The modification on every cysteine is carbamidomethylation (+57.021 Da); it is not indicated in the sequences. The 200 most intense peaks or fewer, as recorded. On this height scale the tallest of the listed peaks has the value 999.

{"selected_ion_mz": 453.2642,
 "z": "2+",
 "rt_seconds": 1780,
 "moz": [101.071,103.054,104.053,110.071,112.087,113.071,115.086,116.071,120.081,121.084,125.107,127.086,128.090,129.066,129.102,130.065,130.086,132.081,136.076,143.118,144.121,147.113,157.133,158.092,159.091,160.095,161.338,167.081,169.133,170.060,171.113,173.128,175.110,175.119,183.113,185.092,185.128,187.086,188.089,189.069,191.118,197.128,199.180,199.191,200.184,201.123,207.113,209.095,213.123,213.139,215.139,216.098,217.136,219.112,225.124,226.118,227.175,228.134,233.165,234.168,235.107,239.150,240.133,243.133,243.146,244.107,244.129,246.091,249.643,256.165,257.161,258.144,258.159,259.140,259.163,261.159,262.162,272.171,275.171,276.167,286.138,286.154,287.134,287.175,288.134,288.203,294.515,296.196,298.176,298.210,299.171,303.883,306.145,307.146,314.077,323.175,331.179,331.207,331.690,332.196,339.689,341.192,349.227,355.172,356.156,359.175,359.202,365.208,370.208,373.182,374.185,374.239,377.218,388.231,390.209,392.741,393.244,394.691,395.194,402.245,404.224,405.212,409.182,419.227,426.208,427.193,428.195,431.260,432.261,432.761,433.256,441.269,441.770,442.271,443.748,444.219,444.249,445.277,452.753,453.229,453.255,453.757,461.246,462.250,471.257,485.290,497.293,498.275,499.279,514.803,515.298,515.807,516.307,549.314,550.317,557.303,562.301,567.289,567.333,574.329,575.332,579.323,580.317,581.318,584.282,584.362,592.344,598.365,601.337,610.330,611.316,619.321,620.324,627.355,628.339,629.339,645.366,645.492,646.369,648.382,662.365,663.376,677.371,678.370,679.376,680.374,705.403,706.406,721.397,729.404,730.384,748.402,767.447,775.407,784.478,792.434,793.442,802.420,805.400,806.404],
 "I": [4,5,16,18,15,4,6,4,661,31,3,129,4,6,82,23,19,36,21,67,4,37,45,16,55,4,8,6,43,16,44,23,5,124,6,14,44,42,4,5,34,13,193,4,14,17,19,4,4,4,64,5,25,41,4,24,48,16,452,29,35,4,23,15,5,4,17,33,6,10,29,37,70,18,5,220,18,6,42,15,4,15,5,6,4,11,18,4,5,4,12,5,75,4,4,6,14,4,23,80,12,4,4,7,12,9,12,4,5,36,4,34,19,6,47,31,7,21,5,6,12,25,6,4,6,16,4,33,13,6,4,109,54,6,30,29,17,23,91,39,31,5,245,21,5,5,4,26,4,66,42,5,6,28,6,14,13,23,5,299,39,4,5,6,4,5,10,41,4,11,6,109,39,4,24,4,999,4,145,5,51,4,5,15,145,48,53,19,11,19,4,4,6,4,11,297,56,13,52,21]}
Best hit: LFALANTR
Reliability: confident, 99%
Calculated monoisotopic mass: 904.5131 Da | Intensity explained: 56% | Bond coverage: 7 of 7 | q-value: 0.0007 | Order not shown by the fragments: none
Explained peaks: y6 = 645.366, imm F = 120.081, a2 = 233.165, y5 = 574.329, y7 = 792.434, y4 = 461.246, b2 = 261.159, y6 M+1 = 646.369, y1 = 175.119, b3 = 332.196, y2-H2O = 258.159, y7 M+1 = 793.442, y3 = 390.209, int. AL-CO = 157.133, int. AL = 185.128, int. FA = 219.112, y5 M+1 = 575.332, y3-NH3 = 373.182, int. FA-CO = 191.118, imm F M+1 = 121.084, a2 M+1 = 234.168, y4-NH3 = 444.219, y6-NH3 = 628.339, b4 = 445.277, y4 M+1 = 462.250, y2-NH3 = 259.140, b2 M+1 = 262.162, y1-NH3 = 158.092, y2 = 276.167, imm R-NH3 = 112.087, y5-NH3 = 557.303, int. LAN = 299.171, int. ALA = 256.165, y2-H2O M+1 = 259.163, int. ANT = 287.134, b2-H2O = 243.146, int. ALAN = 370.208, int. NT = 216.098, y6-H2O = 627.355, y3-NH3 M+1 = 374.185, y7-NH3 = 775.407, y6-NH3 M+1 = 629.339

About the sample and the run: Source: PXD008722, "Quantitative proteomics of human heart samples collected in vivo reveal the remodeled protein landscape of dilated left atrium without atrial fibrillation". This sample is of Homo sapiens origin. Conditions of this sample: material: right atrium biopsy; clinical group: mitral valve regurgitation; fraction: 6. The digest was prepared with trypsin. The spectra come from Q Exactive, and fragmentation was by HCD.